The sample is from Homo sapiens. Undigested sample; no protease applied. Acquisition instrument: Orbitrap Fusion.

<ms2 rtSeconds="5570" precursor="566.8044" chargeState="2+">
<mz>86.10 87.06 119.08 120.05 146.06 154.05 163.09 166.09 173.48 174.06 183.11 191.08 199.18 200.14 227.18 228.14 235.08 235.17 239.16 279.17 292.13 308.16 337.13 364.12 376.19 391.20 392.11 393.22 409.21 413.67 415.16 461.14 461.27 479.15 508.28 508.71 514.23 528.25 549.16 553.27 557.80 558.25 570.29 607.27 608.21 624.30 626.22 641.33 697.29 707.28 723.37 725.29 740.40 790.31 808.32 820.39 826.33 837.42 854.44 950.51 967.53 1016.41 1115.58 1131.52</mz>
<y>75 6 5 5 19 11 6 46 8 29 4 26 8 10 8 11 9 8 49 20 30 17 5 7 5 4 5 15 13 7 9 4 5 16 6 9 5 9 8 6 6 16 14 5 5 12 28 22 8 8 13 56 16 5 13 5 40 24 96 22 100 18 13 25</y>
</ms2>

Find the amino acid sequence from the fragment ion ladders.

A neutral mass of 1131.594 Da follows from the precursor at m/z 566.8044 with charge 2+.

Take water plus a proton (19.018) as the start and read the y series from the C-terminus:
y1 166.09: +147.07 = F
y2 279.17: +113.08 = L/I
y3 393.22: +114.05 = N
The whole peptide (MH+) lies 739.38 above the last y ion, matching unidentified residues

b ions, from the N-terminus, starting at a proton (1.007):
b2 227.18: +226.17 = possibly L/I + L/I
b 570.29: +343.11 = unidentified residues
b 641.33: +71.04 = A
b 740.40: +99.07 = V
b 854.44: +114.04 = N
b 967.53: +113.09 = L/I
MH+ minus water minus the last b ion: 147.06 = F

Partial sequence: <226.17><343.11>AVNLF. L is written for L/I.

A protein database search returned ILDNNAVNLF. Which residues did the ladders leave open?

IL weighs 226.168, for the gap of 226.17.
DNN weighs 343.113, for the gap of 343.11.
The whole peptide comes to 1131.592 Da, against 1131.594 measured.

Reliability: very high, 99%
Explained peaks: 166.09 (y1), 279.17 (y2), 393.22 (y3), 227.18 (b2), 570.29 (b5), 641.33 (b6), 740.40 (b7), 854.44 (b8), 967.53 (b9), 376.19 (y3-17), 553.27 (b5-17), 624.30 (b6-17), 723.37 (b7-17), 837.42 (b8-17), 950.51 (b9-17), 199.18 (a2), 557.80 (prec-18(2+)), 200.14 (int NL-28), 228.14 (int NL), 415.16 (int DNNA), 86.10 (L/I immonium), 87.06 (N immonium)